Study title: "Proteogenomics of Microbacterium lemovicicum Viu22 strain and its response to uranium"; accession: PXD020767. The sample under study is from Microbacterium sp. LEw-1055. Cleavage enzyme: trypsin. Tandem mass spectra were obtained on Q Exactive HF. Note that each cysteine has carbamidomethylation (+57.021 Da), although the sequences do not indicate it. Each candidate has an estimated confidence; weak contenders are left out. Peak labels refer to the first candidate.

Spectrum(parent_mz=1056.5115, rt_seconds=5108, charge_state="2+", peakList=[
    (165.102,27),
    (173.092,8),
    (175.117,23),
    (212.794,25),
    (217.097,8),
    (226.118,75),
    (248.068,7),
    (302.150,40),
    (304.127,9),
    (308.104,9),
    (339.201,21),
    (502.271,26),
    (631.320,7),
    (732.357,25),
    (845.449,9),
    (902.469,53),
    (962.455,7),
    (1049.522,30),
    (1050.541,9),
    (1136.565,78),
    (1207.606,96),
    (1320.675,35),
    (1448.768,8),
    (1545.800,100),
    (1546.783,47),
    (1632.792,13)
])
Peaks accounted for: 175.117 (y1) | 502.271 (y4) | 631.320 (y5) | 732.357 (y6) | 845.449 (y7) | 902.469 (y8) | 1049.522 (y9) | 1136.565 (y10) | 1207.606 (y11) | 1320.675 (y12) | 1448.768 (y13) | 1545.800 (y14) | 173.092 (b2) | 302.150 (b3-H2O) | 226.118 (int PQ) | 248.068 (int CS) | 308.104 (int FC) | 339.201 (int PQI)
Top candidate: ATFCSPQIASFGLTEQQAR, probability 99%
PTMs: only the fixed ones | Error: -1.0 ppm | Intensity explained: 82% | Bond coverage: 13 of 18 | Neutral mass: 2111.008 Da | Residues whose order the peaks leave open: A1-T2, F3-S5, Q16-A18